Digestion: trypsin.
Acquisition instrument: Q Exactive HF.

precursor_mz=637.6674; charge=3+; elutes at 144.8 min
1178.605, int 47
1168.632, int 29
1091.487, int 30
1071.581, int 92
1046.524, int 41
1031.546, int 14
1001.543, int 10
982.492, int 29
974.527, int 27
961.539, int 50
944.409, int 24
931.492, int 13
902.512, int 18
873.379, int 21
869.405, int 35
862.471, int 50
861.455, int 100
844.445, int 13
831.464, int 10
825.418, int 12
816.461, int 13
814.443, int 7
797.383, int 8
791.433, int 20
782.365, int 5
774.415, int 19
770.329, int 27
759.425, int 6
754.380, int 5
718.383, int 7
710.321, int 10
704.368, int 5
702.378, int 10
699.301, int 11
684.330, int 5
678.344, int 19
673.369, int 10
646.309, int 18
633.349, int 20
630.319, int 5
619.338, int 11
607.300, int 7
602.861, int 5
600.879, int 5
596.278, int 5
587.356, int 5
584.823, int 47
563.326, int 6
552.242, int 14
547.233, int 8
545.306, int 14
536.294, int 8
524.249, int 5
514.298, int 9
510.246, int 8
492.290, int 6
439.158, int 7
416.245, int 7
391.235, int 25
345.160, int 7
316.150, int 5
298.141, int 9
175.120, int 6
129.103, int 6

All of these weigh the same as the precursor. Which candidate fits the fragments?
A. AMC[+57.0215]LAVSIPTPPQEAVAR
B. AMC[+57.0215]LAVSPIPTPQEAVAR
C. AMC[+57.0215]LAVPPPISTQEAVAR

C
Number of matched b and y ions: 6 for A, 6 for B and 13 for C.

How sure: high, 99%
Peaks accounted for:
175.120 → y1
345.160 → int C[+57.0215]LA
391.235 → int VPPP
536.294 → y10++
545.306 → y5
547.233 → b5
584.823 → y11++
633.349 → y12++
646.309 → b6
673.369 → y6
774.415 → y7
861.455 → y8
974.527 → y9
1071.581 → y10
1168.632 → y11